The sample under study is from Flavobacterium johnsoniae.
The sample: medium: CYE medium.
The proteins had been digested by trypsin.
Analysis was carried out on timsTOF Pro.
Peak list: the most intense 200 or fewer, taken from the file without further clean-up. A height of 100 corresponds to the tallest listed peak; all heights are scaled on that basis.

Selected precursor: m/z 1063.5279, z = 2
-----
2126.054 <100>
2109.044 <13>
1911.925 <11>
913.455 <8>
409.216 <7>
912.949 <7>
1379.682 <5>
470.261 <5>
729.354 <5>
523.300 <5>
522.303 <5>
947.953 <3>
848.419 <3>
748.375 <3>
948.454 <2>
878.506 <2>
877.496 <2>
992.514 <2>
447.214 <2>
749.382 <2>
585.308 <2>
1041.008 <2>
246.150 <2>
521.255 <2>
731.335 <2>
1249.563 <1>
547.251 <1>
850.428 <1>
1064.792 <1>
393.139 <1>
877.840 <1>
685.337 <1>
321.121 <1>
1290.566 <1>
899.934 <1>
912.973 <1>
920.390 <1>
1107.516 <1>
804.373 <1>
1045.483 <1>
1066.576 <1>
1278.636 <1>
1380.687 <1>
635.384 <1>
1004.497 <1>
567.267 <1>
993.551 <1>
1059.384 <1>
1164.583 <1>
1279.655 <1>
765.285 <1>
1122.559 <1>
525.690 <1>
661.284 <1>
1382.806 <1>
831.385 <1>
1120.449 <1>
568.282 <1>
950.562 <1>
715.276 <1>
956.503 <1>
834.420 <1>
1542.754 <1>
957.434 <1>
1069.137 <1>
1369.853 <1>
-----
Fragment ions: 409.216 y(3) | 470.261 b(5) | 522.303 y(4) | 547.251 internal-PANYT | 567.267 b(6)-NH3 | 635.384 y(5) | 729.354 b(7)-H2O | 831.385 b(8)-NH3 | 848.419 b(8) | 877.496 y(7) | 878.506 y(7) 13C | 912.949 y(16)++ | 913.455 y(16)++ 13C | 947.953 y(17)-NH3++ | 948.454 y(17)-NH3++ 13C | 992.514 y(8) | 1045.483 b(10)-H2O | 1164.583 y(10) | 1249.563 b(12) | 1278.636 y(11) | 1379.682 y(12) | 1380.687 y(12) 13C | 1542.754 y(13) | 1911.925 y(17) | 2126.054 precursor
Ranked matches:
- ITSPANYTNTADNQIIYAR - 0.99
Modified residues: none | Molecular formula: C92H144N26O32 | Explained intensity: 75% | Backbone bonds with an ion: 12 of 18 | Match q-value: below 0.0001 | From protein: T9SS type B sorting domain-containing protein (Fjoh_4934, A5FA40) | Location: 413-431 | Organism: Flavobacterium johnsoniae